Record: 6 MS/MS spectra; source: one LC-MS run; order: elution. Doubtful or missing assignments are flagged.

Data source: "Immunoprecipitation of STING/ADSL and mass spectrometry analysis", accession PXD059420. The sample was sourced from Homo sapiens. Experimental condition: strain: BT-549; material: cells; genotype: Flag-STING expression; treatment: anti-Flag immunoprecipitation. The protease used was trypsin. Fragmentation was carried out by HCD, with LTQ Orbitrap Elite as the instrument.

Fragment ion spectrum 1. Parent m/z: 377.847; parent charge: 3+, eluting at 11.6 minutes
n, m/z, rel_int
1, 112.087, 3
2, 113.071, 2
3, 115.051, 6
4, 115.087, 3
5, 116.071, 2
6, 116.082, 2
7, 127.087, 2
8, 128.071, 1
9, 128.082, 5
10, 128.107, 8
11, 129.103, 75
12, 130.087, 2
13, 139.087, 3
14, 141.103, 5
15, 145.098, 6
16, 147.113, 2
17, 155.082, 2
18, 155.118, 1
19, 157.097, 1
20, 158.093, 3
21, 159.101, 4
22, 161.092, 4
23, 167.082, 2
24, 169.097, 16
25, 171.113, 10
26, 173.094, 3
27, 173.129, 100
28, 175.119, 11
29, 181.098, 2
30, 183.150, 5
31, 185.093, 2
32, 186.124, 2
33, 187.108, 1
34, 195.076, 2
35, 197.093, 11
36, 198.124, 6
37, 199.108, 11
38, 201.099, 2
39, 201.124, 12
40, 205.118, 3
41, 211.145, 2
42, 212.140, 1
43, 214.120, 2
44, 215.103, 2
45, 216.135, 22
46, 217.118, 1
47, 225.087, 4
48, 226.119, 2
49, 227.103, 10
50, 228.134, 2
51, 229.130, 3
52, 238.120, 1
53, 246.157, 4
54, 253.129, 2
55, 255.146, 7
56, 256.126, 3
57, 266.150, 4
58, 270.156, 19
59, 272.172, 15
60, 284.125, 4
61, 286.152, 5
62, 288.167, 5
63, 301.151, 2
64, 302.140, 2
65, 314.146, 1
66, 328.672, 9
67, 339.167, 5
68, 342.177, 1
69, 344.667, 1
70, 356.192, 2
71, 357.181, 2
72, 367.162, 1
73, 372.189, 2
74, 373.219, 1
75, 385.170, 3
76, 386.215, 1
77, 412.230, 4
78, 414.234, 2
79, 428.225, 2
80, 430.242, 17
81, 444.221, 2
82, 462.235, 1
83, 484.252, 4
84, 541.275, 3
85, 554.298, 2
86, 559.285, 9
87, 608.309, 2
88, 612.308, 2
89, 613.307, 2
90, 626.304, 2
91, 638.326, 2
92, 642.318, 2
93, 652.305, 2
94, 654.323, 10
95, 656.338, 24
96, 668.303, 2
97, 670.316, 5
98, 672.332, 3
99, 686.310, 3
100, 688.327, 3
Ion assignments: nothing assigned
Possible identities: no peptide assigned
Precursor neutral mass: 1130.519 Da

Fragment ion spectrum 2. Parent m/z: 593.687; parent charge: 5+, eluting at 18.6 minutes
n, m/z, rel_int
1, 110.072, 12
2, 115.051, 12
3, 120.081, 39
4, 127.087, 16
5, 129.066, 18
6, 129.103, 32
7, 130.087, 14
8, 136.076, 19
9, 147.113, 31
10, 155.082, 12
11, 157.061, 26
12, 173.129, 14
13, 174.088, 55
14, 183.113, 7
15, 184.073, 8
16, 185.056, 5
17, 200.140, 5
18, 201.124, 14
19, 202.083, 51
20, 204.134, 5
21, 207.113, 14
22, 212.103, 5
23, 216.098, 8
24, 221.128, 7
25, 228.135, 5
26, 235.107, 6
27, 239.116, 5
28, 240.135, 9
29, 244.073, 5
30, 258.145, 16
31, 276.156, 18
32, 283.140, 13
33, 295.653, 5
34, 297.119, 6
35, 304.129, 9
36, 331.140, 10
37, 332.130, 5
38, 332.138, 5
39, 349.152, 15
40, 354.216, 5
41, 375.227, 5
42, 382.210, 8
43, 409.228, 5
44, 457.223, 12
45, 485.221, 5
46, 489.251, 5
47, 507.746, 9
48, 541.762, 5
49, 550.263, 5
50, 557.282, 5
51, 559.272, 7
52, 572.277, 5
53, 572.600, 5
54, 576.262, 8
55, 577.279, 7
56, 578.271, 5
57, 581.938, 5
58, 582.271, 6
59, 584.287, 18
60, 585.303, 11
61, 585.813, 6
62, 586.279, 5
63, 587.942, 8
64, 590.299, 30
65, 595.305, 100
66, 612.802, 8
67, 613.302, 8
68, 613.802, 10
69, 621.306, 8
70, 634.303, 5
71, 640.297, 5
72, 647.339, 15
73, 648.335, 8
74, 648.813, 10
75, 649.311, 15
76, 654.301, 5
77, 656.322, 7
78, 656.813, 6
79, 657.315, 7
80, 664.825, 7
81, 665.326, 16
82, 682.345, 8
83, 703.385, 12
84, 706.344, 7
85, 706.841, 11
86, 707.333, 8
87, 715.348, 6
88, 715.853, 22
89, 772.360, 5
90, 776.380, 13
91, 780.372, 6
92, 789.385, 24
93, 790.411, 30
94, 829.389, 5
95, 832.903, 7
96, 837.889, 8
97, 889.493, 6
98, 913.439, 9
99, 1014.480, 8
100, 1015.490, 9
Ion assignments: nothing assigned
Possible identities: no confident match
Precursor neutral mass: 2963.399 Da

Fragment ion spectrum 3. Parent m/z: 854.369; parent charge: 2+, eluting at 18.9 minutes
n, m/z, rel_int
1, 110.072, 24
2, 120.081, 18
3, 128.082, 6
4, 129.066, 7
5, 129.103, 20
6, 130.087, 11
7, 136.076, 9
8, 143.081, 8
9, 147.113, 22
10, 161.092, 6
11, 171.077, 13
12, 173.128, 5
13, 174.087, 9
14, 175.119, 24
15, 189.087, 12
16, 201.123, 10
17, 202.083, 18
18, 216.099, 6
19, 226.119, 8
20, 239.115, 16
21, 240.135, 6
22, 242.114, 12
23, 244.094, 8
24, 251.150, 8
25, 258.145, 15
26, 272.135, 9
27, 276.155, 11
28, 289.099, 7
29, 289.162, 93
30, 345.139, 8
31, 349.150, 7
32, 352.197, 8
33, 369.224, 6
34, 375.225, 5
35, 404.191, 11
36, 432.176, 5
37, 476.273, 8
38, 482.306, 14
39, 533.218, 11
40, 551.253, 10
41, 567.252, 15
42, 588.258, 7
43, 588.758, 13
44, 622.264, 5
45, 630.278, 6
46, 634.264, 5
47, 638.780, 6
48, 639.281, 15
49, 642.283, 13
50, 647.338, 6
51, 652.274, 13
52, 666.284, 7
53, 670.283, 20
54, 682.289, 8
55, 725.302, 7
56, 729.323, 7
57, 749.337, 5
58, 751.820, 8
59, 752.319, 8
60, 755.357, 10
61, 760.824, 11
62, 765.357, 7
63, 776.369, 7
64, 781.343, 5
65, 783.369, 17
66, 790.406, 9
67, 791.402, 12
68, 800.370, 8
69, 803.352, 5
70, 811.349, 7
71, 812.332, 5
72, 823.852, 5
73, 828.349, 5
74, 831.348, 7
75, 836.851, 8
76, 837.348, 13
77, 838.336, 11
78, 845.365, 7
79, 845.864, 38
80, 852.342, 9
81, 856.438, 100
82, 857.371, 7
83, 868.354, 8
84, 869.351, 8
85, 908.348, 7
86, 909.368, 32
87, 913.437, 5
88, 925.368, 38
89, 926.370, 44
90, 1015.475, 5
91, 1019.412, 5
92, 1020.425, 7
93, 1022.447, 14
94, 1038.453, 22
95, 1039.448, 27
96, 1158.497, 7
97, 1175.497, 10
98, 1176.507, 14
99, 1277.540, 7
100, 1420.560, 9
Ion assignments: nothing assigned
Possible identities: not identified
Precursor neutral mass: 1706.723 Da

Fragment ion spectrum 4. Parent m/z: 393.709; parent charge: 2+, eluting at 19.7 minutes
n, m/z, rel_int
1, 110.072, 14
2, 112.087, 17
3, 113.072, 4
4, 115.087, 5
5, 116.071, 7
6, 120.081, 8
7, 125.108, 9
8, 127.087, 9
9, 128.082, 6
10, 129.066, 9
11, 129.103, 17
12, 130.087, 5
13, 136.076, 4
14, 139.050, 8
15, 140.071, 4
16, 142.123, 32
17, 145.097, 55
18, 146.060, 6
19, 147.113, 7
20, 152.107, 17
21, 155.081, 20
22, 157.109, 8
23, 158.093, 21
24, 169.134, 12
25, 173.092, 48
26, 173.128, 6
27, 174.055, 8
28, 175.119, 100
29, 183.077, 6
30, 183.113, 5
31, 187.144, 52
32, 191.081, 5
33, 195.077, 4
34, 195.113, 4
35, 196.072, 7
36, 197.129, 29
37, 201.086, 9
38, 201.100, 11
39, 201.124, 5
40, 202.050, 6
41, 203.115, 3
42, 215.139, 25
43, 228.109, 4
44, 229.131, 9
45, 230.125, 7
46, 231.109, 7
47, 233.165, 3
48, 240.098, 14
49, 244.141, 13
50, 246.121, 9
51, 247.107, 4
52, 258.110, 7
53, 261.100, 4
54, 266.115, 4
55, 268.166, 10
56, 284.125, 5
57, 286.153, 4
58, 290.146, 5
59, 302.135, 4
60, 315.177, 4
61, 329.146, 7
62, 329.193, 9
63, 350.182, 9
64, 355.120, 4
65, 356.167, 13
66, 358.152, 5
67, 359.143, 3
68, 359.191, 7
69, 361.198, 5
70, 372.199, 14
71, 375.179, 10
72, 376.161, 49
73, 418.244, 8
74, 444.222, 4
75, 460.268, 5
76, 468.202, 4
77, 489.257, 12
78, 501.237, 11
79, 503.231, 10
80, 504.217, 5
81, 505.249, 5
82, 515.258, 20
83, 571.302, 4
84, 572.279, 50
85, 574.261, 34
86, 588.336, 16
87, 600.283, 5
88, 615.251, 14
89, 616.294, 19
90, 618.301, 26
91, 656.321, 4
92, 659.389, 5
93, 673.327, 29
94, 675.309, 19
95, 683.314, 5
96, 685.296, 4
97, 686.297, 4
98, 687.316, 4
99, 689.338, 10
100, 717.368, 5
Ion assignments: nothing assigned
Possible identities: not identified
Precursor neutral mass: 785.403 Da

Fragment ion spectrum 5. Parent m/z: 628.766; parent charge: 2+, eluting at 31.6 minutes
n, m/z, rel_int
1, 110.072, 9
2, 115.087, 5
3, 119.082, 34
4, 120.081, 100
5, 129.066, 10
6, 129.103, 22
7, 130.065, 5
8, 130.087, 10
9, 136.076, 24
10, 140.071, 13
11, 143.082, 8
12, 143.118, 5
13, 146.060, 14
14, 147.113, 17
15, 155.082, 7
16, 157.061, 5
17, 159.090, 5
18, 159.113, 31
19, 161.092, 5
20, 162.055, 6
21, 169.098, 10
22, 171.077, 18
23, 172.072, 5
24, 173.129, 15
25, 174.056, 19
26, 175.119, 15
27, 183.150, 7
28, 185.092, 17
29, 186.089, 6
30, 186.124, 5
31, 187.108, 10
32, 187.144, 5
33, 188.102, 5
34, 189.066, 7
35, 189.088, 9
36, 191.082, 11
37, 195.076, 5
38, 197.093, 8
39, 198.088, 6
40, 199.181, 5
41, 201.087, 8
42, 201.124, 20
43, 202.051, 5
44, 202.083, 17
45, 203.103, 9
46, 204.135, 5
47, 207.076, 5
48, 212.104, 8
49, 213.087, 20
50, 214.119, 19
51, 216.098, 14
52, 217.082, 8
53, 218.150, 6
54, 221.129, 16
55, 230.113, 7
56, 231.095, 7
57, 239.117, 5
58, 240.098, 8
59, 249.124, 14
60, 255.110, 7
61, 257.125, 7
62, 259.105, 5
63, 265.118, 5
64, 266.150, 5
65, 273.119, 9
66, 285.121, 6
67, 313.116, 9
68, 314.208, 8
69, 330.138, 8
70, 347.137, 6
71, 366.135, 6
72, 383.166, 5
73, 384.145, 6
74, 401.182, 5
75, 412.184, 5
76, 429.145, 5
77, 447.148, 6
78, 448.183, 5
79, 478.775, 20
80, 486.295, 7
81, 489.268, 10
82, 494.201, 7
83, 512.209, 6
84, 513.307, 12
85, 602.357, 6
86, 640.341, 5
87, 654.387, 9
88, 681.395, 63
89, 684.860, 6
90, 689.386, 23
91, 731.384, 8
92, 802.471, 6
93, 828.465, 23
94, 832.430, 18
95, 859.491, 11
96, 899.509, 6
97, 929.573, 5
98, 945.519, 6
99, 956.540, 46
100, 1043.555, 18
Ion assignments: nothing assigned
Possible identities: no peptide assigned
Precursor neutral mass: 1255.517 Da

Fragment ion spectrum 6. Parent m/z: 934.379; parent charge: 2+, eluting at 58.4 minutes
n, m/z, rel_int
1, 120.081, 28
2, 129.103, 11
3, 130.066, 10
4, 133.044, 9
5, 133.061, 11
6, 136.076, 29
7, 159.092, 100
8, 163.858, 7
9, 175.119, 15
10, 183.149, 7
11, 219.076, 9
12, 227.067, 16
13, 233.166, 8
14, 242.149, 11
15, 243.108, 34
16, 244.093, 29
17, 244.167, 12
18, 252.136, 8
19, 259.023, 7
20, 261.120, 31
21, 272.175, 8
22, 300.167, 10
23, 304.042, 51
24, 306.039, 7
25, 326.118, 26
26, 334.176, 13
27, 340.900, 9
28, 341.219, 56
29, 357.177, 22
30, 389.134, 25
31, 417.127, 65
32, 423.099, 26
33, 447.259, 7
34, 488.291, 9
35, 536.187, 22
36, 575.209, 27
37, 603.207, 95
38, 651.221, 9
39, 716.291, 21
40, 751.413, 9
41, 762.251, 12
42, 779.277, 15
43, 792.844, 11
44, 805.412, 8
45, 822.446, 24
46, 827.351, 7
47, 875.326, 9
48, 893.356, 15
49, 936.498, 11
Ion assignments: nothing assigned
Possible identities: no peptide assigned
Precursor neutral mass: 1866.743 Da